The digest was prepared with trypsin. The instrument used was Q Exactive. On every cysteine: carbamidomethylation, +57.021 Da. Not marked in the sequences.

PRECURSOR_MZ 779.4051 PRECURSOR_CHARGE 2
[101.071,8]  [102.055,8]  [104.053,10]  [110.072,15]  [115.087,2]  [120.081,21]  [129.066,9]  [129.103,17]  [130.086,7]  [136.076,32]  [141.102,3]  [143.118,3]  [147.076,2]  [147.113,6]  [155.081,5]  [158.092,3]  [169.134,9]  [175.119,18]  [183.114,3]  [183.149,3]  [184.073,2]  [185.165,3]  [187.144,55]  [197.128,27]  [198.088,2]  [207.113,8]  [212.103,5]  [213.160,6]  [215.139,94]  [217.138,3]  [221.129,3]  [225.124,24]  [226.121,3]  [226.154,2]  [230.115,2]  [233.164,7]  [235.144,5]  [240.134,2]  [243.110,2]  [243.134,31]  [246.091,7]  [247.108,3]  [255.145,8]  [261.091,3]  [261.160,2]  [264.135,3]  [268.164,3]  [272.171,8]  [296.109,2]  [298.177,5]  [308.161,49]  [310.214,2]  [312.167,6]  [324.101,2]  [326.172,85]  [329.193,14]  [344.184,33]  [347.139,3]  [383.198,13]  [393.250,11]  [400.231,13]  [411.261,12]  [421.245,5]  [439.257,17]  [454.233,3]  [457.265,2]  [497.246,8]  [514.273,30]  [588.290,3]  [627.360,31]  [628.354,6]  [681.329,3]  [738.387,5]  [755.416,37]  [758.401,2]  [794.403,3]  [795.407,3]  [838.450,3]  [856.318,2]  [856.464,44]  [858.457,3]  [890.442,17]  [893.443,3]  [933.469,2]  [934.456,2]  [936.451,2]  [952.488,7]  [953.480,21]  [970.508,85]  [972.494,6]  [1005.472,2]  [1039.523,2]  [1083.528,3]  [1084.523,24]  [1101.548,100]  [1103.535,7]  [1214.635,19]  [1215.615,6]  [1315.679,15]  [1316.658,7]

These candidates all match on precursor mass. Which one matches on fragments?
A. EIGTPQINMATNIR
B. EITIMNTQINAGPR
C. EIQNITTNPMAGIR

(B)
The matched b and y ions number 3 for A, 15 for B and 4 for C.

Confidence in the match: secure, 99%
Identified fragments: 101.071 [imm(Q)] | 102.055 [a(1)] | 104.053 [imm(M)] | 129.066 [internal-AG] | 155.081 [internal-GP] | 158.092 [y(1)-NH3] | 175.119 [y(1)] | 212.103 [internal-TQ-H2O] | 215.139 [a(2)] | 225.124 [b(2)-H2O] | 226.121 [internal-AGP] | 230.115 [internal-TQ] | 243.110 [internal-NAG] | 243.134 [b(2)] | 246.091 [internal-MN] | 255.145 [y(2)-NH3] | 272.171 [y(2)] | 312.167 [y(3)-NH3] | 326.172 [b(3)-H2O] | 329.193 [y(3)] | 344.184 [b(3)] | 347.139 [internal-MNT] | 400.231 [y(4)] | 439.257 [b(4)-H2O] | 457.265 [b(4)] | 497.246 [y(5)-NH3] | 514.273 [y(5)] | 627.360 [y(6)] | 738.387 [y(7)-NH3] | 755.416 [y(7)] | 838.450 [y(8)-H2O] | 856.464 [y(8)] | 952.488 [y(9)-H2O] | 953.480 [y(9)-NH3] | 970.508 [y(9)] | 1083.528 [y(10)-H2O] | 1084.523 [y(10)-NH3] | 1101.548 [y(10)] | 1214.635 [y(11)] | 1315.679 [y(12)]